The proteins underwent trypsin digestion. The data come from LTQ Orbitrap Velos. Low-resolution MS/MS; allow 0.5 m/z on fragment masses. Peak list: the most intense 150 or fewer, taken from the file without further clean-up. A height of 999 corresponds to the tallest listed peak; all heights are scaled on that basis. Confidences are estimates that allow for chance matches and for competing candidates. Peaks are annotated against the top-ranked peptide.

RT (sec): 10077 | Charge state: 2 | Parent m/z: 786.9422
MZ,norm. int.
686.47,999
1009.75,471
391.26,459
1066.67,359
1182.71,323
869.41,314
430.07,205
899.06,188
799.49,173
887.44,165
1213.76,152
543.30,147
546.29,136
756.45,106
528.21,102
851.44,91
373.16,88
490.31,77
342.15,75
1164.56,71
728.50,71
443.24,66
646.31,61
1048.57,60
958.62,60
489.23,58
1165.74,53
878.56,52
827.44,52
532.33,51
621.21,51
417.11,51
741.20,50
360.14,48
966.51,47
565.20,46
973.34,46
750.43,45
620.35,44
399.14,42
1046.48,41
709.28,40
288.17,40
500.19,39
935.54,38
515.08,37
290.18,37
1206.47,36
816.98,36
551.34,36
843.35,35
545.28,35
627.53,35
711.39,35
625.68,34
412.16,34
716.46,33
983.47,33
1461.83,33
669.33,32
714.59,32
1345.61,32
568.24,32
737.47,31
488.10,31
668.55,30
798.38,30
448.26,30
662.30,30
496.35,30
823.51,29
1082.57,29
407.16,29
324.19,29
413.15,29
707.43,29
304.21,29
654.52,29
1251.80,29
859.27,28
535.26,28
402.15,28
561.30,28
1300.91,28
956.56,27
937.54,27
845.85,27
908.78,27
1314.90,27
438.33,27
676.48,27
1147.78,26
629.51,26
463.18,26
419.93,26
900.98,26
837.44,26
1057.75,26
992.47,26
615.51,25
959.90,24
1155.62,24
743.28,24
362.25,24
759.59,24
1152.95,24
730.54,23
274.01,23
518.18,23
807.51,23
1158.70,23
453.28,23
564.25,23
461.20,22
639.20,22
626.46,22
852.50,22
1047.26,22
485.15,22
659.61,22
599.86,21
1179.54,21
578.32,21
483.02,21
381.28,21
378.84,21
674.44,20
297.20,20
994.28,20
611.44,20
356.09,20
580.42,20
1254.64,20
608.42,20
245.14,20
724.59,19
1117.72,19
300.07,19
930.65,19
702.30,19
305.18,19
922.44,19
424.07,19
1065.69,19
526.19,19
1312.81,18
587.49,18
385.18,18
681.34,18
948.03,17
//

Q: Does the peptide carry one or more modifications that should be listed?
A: The answer is no.

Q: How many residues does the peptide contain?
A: It has 14 residues.

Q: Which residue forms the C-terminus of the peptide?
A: It is lysine (K).

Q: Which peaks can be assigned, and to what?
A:
b(3)-H2O: 342.15
b(3): 360.14
y(3)-H2O: 373.16
y(3): 391.26
b(4)-H2O: 489.23
y(4): 490.31
b(5)-H2O: 546.29
b(5): 564.25
y(6): 686.47
b(7)-H2O: 756.45
y(7): 799.49
b(8)-H2O: 869.41
b(8): 887.44
b(9)-H2O: 966.51
y(9): 1009.75
y(10): 1066.67
b(11): 1182.71
y(11): 1213.76
y(12): 1314.90

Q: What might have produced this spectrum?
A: EETFGPILPVVPFK (almost certain, 99%)

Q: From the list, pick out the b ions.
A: b3, b5, b8 and b11.

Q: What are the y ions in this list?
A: y3, y4, y6, y7, y9, y10, y11 and y12.

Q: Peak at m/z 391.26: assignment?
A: The signal at m/z 391.26 is annotated y(3): the last 3 residues (PFK), charge 1+.